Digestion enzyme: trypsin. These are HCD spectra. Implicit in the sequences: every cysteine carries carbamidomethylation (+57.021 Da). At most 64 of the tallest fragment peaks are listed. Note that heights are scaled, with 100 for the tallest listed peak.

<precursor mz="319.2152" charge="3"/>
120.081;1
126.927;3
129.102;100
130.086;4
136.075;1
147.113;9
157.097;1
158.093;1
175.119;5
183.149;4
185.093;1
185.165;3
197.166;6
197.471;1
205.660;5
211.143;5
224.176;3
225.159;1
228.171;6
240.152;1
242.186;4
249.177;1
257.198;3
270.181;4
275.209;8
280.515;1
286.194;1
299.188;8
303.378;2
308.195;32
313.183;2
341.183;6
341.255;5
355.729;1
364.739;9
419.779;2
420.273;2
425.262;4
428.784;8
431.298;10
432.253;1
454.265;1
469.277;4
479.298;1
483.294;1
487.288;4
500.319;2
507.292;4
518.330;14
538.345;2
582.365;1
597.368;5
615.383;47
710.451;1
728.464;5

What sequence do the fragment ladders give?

A neutral mass of 954.624 Da follows from the precursor at m/z 319.2152 with charge 3+.

From a start of water plus a proton (19.018), the y ions read from the C-terminal end:
y1 147.113: +128.095 = K
y2 275.209: +128.096 = K
y 431.298: +156.089 = possibly R, or G + V
y 518.330: +87.032 = S
y 615.383: +97.053 = P
y 728.464: +113.081 = L/I
From the end of the y ladder to the whole peptide (MH+): 227.17 = possibly K + V

b ions in order from the N-terminus, measured from a proton (1.007):
b2 228.171: +227.164 = possibly K + V
b3 341.255: +113.084 = L/I
b 582.365: +241.110 = an unassigned stretch
From: last b ion; to: whole peptide (MH+ - H2O); difference: 355.26 = an unassigned stretch

Given the precursor mass, the b ion at 582.365 and the y ion at 431.298 break bonds that are 57.02 apart: G
Given the precursor mass, the b ion at 582.365 and the y ion at 275.209 break bonds that are 99.06 apart: V

Reading, N- to C-terminus: [gap 227.164]LPSGVKK (unresolved stretches are given as masses). L is written for L/I.

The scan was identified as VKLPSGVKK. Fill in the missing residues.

227.164: VK, 227.163 by calculation
Total: 954.623 Da calculated, 954.624 Da from the precursor.

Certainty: 99%
Identified fragments: y1 (147.113), y2 (275.209), y4 (431.298), y5 (518.330), y6 (615.383), y6^2 (308.195), y7 (728.464), y7^2 (364.739), y8^2 (428.784), y8^3 (286.194), b2 (228.171), b3 (341.255), b6 (582.365), y1-18 (129.102), y1-17 (130.086), y2-18 (257.198), y5-18 (500.319), y6-18 (597.368), y6-18^2 (299.188), y7-18 (710.451), y7-18^2 (355.729), y8-18^2 (419.779), y8-17^2 (420.273), b2-17 (211.143), internal-GV (157.097), internal-PS (185.093), internal-KL (242.186), internal-PSGV (341.183), internal-PSGVK (469.277)